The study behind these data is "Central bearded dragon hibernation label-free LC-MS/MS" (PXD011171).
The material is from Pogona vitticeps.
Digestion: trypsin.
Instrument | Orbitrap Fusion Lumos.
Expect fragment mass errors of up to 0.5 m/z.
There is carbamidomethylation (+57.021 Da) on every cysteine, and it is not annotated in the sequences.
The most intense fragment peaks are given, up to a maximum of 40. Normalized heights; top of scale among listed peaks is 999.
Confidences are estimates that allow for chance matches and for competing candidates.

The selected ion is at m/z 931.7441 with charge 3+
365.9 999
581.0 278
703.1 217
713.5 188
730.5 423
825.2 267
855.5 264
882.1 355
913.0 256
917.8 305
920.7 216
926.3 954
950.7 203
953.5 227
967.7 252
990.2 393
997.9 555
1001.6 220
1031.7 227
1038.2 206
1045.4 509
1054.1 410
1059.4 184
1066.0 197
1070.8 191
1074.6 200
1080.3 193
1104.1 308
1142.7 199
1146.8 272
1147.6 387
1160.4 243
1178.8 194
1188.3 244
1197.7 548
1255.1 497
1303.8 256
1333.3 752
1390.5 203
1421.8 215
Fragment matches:
y6²⁺	365.9
y23²⁺	1333.3
y20²⁺	1197.7
y21²⁺	1255.1
y6	730.5
y17²⁺	1054.1
y16²⁺	990.2
y14²⁺ or b16²⁺	882.1
y9²⁺	581.0
y8 or b10	1031.7
y9-H2O	1142.7
y6-NH3	713.5
Interpretation: KGVDTSVQTDDEDQDEWDPTNRSR, probability 99%
Mass error: -0.6 ppm | Cleavages seen: 7 of 23 | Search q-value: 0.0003 | Protein's organism: Pogona vitticeps